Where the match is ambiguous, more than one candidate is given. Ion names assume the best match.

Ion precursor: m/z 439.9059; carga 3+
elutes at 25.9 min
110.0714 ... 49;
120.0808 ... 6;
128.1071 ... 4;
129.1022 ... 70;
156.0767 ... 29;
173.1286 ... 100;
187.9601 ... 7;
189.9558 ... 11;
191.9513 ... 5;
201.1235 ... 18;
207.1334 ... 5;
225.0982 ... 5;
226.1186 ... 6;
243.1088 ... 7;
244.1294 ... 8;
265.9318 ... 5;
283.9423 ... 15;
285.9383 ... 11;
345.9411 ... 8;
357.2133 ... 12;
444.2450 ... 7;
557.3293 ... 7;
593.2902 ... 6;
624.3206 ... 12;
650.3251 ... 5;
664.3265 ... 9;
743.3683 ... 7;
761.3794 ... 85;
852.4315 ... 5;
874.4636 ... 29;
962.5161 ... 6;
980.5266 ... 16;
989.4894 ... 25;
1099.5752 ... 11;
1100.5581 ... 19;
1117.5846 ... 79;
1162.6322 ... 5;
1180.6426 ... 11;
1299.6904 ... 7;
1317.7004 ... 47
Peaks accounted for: 156.0767: y1 +H, 243.1088: y2 +S, 593.2902: y5 +GRH, 664.3265: y6 +A, 761.3794: y7 +P, 874.4636: y8 +L, 989.4894: y9 +D, 1117.5846: y10 +K, 201.1235: b2 +SI, 444.2450: b4 +KD, 557.3293: b5 +L, 1162.6322: b11, 225.0982: y2-H2O, 743.3683: y7-H2O, 1099.5752: y10-H2O, 1100.5581: y10-NH3, 173.1286: a2, 1317.7004: prec, 226.1186: int(PAG), 244.1294: int(KD), 357.2133: int(IKD), 110.0714: H immonium
Top hit: SIKDLPAGRHSH
P(correct): 99%
Mods: none; Elemental formula: C56H92N20O17; Share of listed intensity explained: 73%; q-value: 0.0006; Protein: Host cell factor 1 (HCFC1, P51610); Species: Homo sapiens; Residues whose order the peaks leave open: S1-I2, G8-H10

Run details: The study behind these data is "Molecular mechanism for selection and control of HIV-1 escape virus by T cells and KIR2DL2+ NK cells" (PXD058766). Organisms in this study: Homo sapiens and Human immunodeficiency virus 1. No protease digestion was performed before the peptides were measured. Acquired on Q Exactive HF.